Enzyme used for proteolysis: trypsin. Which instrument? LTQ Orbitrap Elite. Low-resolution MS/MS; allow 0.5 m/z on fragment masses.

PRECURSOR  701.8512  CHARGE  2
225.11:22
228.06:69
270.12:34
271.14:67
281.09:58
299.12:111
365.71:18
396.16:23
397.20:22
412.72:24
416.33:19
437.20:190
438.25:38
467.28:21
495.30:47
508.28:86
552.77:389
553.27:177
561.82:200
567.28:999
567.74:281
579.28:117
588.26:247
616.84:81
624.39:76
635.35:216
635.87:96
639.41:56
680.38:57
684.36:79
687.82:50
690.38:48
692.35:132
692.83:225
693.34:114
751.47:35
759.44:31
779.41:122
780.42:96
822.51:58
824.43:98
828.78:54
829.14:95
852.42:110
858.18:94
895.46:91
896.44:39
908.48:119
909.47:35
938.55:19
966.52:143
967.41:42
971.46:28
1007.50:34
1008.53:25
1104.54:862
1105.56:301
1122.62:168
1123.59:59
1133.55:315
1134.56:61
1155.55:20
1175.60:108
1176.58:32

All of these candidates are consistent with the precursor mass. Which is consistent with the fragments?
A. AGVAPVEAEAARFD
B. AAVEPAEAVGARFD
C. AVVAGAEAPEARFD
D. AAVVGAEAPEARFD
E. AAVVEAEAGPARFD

AGVAPVEAEAARFD, candidate A. The b and y ions that match come to 22 for A, 8 for B, 13 for C, 9 for D and 9 for E.

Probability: 99%
Annotation: {"228.06": "b3", "271.14": "a4", "299.12": "b4", "396.16": "b5", "437.20": "y3", "438.25": "y3 M+1", "467.28": "a6", "495.30": "b6", "508.28": "y4", "552.77": "y10²⁺", "561.82": "b12²⁺", "579.28": "y5", "588.26": "y11²⁺", "624.39": "b7", "635.35": "b13²⁺", "690.38": "y6-H2O", "692.83": "parent-H2O²⁺", "779.41": "y7", "824.43": "b9", "895.46": "b10", "896.44": "b10 M+1", "908.48": "y8", "909.47": "y8 M+1", "938.55": "a11", "966.52": "b11", "967.41": "b11 M+1", "1007.50": "y9", "1008.53": "y9 M+1", "1104.54": "y10", "1105.56": "y10 M+1", "1122.62": "b12", "1123.59": "b12 M+1", "1175.60": "y11", "1176.58": "y11 M+1"}